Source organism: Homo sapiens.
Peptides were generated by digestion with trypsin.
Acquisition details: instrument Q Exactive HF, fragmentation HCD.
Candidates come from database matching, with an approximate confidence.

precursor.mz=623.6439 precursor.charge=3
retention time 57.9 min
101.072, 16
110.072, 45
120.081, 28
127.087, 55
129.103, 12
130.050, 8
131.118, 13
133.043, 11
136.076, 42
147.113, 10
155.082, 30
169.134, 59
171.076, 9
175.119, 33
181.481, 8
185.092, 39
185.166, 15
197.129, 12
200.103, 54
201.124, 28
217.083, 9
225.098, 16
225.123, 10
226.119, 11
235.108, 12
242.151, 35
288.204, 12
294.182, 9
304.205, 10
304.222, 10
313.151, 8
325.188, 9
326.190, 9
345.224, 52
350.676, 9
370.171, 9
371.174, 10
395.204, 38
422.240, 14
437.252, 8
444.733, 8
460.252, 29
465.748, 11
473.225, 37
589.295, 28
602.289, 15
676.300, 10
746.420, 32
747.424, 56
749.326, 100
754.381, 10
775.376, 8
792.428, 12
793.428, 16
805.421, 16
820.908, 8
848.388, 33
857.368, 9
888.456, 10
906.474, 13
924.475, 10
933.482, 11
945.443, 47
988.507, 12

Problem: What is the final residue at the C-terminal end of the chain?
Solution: Arginine (R).

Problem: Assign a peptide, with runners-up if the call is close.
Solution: LVSHLDGTTPVC(cam)EDIGR, probability 0.99

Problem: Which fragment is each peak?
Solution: 110.07: H immonium, 133.04: C(cam) immonium, 175.12: y(1), 185.17: a(2), 345.22: y(3), 437.25: b(4), 460.25: y(4), 473.23: y(8)²⁺, 589.30: y(5), 749.33: y(6), 805.42: b(8)-H2O, 848.39: y(7), 906.47: b(9)-H2O, 924.48: b(9), 945.44: y(8)